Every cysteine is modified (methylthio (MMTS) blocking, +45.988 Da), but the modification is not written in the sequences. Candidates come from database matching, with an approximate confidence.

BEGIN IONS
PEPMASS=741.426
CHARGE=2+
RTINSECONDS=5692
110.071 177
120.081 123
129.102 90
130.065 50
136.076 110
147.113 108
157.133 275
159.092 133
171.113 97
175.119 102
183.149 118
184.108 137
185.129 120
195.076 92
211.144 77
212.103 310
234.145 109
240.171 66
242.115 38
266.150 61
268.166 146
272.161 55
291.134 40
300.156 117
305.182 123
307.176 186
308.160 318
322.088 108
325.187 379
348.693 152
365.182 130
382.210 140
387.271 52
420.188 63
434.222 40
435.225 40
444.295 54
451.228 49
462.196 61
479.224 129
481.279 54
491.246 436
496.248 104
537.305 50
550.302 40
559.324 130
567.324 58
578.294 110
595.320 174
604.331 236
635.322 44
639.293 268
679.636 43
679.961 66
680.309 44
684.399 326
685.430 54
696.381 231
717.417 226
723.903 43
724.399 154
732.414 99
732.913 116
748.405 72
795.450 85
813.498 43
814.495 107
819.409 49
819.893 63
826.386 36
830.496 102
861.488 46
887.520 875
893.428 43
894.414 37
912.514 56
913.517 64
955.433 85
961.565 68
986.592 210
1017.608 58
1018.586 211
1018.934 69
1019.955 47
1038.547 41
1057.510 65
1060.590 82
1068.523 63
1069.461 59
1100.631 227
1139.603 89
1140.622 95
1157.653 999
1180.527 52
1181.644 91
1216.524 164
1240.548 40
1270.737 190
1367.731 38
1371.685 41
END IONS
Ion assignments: 129.10 y1-H2O, 147.11 y1, 171.11 int(LG), 183.15 int(PL-CO), 184.11 a2, 195.08 b2-NH3, 211.14 int(PL), 212.10 b2, 234.15 y2, 268.17 int(PLG), 300.16 int(IGE), 305.18 y3, 307.18 b3-H2O, 308.16 b3-NH3, 325.19 b3, 365.18 b4-NH3, 382.21 b4, 434.22 y4, 479.22 b5-NH3, 481.28 int(PLGNV), 491.25 y5, 496.25 b5, 567.32 a6, 578.29 b6-NH3, 595.32 b6, 604.33 y6, 684.40 y14 2+, 717.42 y7, 732.41 precursor-H2O 2+, 732.91 precursor-NH3 2+, 748.41 b8-NH3, 830.50 y8, 861.49 b9-NH3, 887.52 y9, 986.59 y10, 1100.63 y11, 1140.62 y12-NH3, 1157.65 y12, 1270.74 y13
Peptide call: NPLGNVGLLIGEASK, 0.99
Elemental formula: C65H112N18O21
Monoisotopic mass: 1480.8249 Da
Share of listed intensity explained: 60%
Cleavages seen: 14 of 14
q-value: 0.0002
Source protein: Very long-chain specific acyl-CoA dehydrogenase, mitochondrial (Acadvl, P45953)
Position in protein: 493-507

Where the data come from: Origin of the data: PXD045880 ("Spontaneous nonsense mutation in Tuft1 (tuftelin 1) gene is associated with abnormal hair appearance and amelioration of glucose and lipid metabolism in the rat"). This one is from Rattus norvegicus. The sample: strain: BXH6 recombinant inbred; material: liver; genotype: wild type. Proteins were proteolysed with trypsin. Spectra were acquired by HCD fragmentation; the instrument was Orbitrap Exploris 480.